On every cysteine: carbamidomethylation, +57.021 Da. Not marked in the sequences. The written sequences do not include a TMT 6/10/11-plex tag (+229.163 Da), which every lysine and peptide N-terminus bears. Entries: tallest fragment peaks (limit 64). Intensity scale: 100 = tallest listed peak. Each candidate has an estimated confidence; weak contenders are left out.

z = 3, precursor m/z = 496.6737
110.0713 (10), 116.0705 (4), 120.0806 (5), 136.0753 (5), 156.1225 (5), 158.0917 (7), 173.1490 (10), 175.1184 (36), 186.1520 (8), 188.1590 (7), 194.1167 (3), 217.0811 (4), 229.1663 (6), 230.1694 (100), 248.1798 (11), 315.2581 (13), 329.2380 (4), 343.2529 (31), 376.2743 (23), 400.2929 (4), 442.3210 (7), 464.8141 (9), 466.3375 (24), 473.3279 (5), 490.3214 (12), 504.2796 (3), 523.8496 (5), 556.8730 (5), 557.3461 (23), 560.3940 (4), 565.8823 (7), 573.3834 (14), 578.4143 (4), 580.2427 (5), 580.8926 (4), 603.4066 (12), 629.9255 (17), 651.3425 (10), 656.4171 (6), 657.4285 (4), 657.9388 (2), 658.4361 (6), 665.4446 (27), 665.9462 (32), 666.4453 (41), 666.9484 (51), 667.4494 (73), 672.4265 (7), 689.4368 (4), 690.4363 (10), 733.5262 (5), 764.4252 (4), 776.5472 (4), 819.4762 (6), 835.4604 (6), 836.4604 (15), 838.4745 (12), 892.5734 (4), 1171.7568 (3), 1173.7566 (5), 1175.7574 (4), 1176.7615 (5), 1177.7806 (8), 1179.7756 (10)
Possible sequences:
1. LVDVVKK: near certain
Mods: only the fixed ones
Calculated monoisotopic mass: 1487.0055 Da
Bonds covered: 6 of 6
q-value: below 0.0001
Interpreted peaks: y(1) 376.27 | y(2) 733.53 | y(4)²⁺ 466.34 | y(5)²⁺ 523.85 | y(6)²⁺ 573.38 | b(1) 343.25 | b(2) 442.32 | b(3) 557.35 | b(4) 656.42 | b(6)²⁺ 556.87 | a(1) 315.26 | tag ion 230.17

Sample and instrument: This sample is of Mus musculus origin. Experimental condition: material: CD4+ T cell blasts; extract: streptavidin affinity purification; mixed: p110δ-AviTag vs control pull-down, unstimulated vs TCR-stimulated. Protein digestion was performed with trypsin. Recorded with HCD fragmentation (instrument: Q Exactive Plus).